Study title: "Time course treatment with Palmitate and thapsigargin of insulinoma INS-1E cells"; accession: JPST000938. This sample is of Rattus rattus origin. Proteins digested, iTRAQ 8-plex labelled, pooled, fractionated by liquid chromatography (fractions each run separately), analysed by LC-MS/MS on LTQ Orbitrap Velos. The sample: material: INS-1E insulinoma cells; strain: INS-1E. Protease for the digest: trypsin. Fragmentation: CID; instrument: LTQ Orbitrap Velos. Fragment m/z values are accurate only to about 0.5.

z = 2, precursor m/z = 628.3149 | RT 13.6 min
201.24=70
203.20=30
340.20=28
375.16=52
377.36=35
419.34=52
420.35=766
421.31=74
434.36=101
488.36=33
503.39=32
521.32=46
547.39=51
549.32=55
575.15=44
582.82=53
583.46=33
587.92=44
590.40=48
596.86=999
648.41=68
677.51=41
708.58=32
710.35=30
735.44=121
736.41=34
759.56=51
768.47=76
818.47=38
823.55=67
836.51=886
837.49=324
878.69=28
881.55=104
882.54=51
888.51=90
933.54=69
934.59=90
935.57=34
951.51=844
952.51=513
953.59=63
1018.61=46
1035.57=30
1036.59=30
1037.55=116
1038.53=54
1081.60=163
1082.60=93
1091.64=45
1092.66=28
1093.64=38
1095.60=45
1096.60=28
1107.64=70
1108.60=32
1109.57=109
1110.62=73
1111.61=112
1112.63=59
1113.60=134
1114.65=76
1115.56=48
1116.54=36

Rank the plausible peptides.
(itraq8)-DTSC(cam)LAER
Reliability: 99%
Runners-up: n/a

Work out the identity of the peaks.
mz,ion
375.16,y3 +AER
488.36,y4 +L
648.41,y5 +C(cam)
735.44,y6 +S
836.51,y7 +T
420.35,b1 +(itraq8)-D
521.32,b2 +T
768.47,b4 +SC(cam)
881.55,b5 +L
1081.60,b7 +AE
818.47,y7-18
503.39,b2-18
590.40,b3-18
934.59,b6-18
421.31,b1 isotope
736.41,y6 isotope
837.49,y7 isotope
882.54,b5 isotope
935.57,b6-18 isotope
1082.60,b7 isotope

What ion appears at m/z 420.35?
The peak at m/z 420.35 is assigned to b1, which represents the first residue (D), charge 1+.

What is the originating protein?
Protein canopy homolog 3 (Cnpy3, G3V828, Rattus norvegicus), residues 287 to 294.